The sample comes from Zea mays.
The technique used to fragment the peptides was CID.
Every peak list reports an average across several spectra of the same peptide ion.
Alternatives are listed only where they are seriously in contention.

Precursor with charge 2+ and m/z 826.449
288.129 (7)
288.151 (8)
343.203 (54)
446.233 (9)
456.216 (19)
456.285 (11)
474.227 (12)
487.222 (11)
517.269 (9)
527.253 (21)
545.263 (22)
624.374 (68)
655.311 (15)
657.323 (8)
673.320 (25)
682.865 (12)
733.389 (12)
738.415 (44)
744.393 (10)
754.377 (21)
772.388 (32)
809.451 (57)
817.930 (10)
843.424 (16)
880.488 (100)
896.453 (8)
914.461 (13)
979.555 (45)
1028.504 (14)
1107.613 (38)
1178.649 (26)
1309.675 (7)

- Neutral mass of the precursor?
  The m/z less the proton mass (1.00728), all multiplied by 2, is 1650.883 Da.

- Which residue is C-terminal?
  Arginine, R.

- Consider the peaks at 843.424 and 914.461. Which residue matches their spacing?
  The spacing comes out at 71.037. That corresponds to alanine (A), residue mass 71.037.

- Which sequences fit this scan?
  SVTWAQVAANPALPAR (0.99)

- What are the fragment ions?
  343.203 is y3, 456.285 is y4, 624.374 is y6, 738.415 is y7, 809.451 is y8, 880.488 is y9, 979.555 is y10, 1107.613 is y11, 1178.649 is y12, 682.865 is y13^2, 733.389 is y14^2, 288.151 is b3, 474.227 is b4, 545.263 is b5, 673.320 is b6, 772.388 is b7, 843.424 is b8, 914.461 is b9, 1028.504 is b10, 1309.675 is b13, 456.216 is b4-18, 527.253 is b5-18, 655.311 is b6-18, 754.377 is b7-18, 896.453 is b9-18, 446.233 is a4, 517.269 is a5, 744.393 is a7, 817.930 is prec-17^2, 288.129 is int. TW, 487.222 is int. TWAQ

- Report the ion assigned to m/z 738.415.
  The peak at m/z 738.415 comes from y7, that is, the last 7 residues (NPALPAR), charge 1+.

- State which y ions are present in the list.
  y3, y4, y6, y7, y8, y9, y10, y11, y12, y13 and y14.

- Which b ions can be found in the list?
  b3, b4, b5, b6, b7, b8, b9, b10 and b13.

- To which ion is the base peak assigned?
  m/z 880.488 is identified as y9, representing the last 9 residues (AANPALPAR), charge 1+.